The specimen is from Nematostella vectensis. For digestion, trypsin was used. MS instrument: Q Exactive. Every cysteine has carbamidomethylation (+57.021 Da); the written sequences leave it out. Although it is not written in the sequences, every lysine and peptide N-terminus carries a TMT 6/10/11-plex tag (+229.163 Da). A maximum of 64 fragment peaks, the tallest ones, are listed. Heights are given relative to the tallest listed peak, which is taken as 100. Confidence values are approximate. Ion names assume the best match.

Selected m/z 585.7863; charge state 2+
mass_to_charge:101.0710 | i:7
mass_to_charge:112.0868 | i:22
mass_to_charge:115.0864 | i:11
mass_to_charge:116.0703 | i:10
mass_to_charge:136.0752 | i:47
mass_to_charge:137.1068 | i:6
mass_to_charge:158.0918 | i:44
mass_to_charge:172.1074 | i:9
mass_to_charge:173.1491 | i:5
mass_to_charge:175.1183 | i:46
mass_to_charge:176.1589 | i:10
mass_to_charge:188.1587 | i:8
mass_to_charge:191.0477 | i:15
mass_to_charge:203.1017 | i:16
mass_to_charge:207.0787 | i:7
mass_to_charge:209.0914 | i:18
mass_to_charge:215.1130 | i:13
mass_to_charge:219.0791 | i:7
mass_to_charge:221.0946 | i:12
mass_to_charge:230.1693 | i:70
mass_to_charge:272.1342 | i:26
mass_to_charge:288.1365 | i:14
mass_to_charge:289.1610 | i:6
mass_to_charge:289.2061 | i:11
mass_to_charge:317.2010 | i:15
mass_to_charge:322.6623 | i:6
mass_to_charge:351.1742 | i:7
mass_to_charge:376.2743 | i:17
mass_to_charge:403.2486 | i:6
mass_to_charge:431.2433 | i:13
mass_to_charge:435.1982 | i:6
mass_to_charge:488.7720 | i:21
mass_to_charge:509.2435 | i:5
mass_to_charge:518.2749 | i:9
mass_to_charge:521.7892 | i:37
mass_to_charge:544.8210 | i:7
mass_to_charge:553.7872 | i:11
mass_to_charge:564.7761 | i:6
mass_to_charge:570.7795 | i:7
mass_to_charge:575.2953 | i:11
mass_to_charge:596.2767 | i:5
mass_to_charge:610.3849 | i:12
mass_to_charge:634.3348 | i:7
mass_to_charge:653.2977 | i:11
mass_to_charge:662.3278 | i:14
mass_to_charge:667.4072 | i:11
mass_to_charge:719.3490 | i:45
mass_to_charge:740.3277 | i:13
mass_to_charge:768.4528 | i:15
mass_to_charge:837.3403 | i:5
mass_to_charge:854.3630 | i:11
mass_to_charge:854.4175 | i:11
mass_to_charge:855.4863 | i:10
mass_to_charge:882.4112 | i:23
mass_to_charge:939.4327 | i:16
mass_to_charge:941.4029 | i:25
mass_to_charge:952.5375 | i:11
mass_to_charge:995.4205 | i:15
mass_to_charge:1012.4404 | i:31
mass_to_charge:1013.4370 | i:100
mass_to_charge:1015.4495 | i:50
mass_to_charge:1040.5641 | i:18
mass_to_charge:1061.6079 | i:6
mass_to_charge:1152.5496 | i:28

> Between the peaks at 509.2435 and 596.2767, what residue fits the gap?
Spacing 87.0332 -> serine (S), residue mass 87.0320.

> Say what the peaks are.
| m/z | ion |
|---|---|
| 175.1183 | y1+ +R |
| 289.1610 | y3+ +GG |
| 509.2435 | y5+ +GY |
| 596.2767 | y6+ +S |
| 653.2977 | y7+ +G |
| 740.3277 | y8+ +S |
| 317.2010 | b1+ +S |
| 431.2433 | b2+ +N |
| 518.2749 | b3+ +S |
| 575.2953 | b4+ +G |
| 662.3278 | b5+ +S |
| 719.3490 | b6+ +G |
| 882.4112 | b7+ +Y |
| 939.4327 | b8+ +G |
| 158.0918 | y1-NH3+ |
| 215.1130 | y2-NH3+ |
| 272.1342 | y3-NH3+ |
| 435.1982 | y4-NH3+ |
| 837.3403 | y9-NH3+ |
| 289.2061 | a1+ |
| 403.2486 | a2+ |
| 634.3348 | a5+ |
| 854.4175 | a7+ |
| 112.0868 | immonium R-NH3 |
| 136.0752 | immonium Y |
| 230.1693 | cleaved tag |

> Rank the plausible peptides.
SNSGSGYGGR
Probability: 99%

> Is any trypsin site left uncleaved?
No missed cleavages.